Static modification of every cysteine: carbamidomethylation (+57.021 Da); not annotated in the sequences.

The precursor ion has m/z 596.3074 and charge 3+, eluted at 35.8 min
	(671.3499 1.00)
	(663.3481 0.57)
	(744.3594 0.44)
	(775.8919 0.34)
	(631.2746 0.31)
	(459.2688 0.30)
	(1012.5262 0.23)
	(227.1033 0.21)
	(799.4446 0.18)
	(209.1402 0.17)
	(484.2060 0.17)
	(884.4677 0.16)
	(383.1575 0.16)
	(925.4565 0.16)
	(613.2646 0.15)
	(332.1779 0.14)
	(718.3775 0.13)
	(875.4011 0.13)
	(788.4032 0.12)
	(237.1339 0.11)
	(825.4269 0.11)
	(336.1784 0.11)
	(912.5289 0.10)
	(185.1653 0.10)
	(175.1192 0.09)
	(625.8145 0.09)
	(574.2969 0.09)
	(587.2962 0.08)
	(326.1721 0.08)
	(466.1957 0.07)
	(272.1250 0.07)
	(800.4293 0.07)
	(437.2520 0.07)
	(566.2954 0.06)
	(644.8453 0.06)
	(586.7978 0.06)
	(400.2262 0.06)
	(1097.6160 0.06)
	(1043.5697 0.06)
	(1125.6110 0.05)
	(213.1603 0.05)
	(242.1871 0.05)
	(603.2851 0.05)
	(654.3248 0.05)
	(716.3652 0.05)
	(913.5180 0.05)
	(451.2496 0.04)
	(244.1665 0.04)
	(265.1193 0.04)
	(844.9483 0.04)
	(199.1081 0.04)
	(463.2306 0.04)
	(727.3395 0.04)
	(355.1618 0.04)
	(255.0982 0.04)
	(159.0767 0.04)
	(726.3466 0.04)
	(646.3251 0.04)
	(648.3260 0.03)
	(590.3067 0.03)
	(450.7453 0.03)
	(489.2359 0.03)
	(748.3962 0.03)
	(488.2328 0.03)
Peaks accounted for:
175.1192	y1
209.1402	a2
237.1339	b2
450.7453	y9²⁺
590.3067	precursor-H2O³⁺
644.8453	y13²⁺
718.3775	y14²⁺
775.8919	y15²⁺
825.4269	y16²⁺
Suggested sequence: HVDFSLTSPFGGGRPGR - 90%
Elemental formula: C79H119N25O23
Calculated monoisotopic mass: 1785.8911 Da
Precursor error: +5.2 ppm
Matched intensity: 14%
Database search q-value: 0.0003
Probably mixed in: VLTRPMADQLPEVYR (3+), giving b2 213.1603, y3 437.2520, y4 566.2954, y5 663.3481, b8 884.4677, b9 1012.5262, b10 1125.6110

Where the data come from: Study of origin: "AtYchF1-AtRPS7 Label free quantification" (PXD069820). Species: Arabidopsis thaliana. The peptides come from proteins digested with trypsin. Fragmentation: HCD; instrument: Orbitrap Fusion Lumos.